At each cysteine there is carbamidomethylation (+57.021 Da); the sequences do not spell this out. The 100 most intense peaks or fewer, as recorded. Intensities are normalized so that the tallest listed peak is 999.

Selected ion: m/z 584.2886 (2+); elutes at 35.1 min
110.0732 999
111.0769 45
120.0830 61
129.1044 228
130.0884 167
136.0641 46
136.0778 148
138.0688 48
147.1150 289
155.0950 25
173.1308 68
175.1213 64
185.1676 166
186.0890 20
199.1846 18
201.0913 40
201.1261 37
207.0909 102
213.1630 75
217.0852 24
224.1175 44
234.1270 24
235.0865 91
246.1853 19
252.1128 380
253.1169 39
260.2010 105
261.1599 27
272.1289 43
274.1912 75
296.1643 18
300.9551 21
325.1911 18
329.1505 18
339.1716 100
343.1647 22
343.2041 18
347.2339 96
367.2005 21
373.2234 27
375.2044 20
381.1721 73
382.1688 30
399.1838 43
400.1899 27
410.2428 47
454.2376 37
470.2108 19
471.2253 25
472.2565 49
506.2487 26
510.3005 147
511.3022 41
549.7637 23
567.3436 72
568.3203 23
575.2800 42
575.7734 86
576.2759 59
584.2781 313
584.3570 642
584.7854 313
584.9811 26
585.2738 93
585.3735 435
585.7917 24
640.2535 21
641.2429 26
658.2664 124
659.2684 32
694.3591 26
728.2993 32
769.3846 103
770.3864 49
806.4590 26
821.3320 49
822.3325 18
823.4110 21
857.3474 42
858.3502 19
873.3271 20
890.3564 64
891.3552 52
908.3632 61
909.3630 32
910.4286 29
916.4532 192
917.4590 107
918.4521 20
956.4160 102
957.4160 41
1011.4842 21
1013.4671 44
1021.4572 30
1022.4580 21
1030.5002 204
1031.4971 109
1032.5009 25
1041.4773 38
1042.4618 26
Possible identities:
#1 HNFGSDYSLK - 0.90
PTMs: none; Monoisotopic mass: 1166.5356 Da; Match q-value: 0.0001; Order taken from the database: G4-D6
Annotation: 110.0732 is H immonium, 252.1128 is b(2), 147.1150 is y(1), 129.1044 is y(1)-H2O, 1030.5002 is y(9), 916.4532 is y(8), 130.0884 is y(1)-NH3, 136.0778 is Y immonium, 510.3005 is y(4), 658.2664 is b(6), 1031.4971 is y(9) M+1, 917.4590 is y(8) M+1, 260.2010 is y(2), 769.3846 is y(7), 347.2339 is y(3), 235.0865 is b(2)-NH3, 575.7734 is precursor-NH3^2+, 381.1721 is b(3)-H2O, 173.1308 is int. SL-CO, 890.3564 is b(8)-H2O, 120.0830 is F immonium, 908.3632 is b(8), 576.2759 is precursor-NH3^2+ M+1, 891.3552 is b(8)-H2O M+1, 821.3320 is b(7), 770.3864 is y(7) M+1, 111.0769 is H immonium M+1, 1013.4671 is y(9)-NH3, 224.1175 is a(2), 399.1838 is b(3), 575.2800 is precursor-H2O^2+, 511.3022 is y(4) M+1, 253.1169 is b(2) M+1, 201.1261 is int. SL, 909.3630 is b(8) M+1, 659.2684 is b(6) M+1, 1021.4572 is b(9), 641.2429 is b(6)-NH3, 1032.5009 is y(9) M+2, 640.2535 is b(6)-H2O, 822.3325 is b(7) M+1
Likely interfering peptide: VIVEEECYK/2 at m/z 584.79, with 213.1630 is b(2), 470.2108 is y(3), 728.2993 is y(5), 857.3474 is y(6), 956.4160 is y(7), 1022.4580 is b(8)

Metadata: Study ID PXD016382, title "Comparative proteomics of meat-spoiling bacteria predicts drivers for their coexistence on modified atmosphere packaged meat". Sample details: material: bacterial cells; medium: meat simulation medium; time: exponential growth phase. Digestion was done with trypsin. Fragmentation: HCD; instrument: Q Exactive HF-X.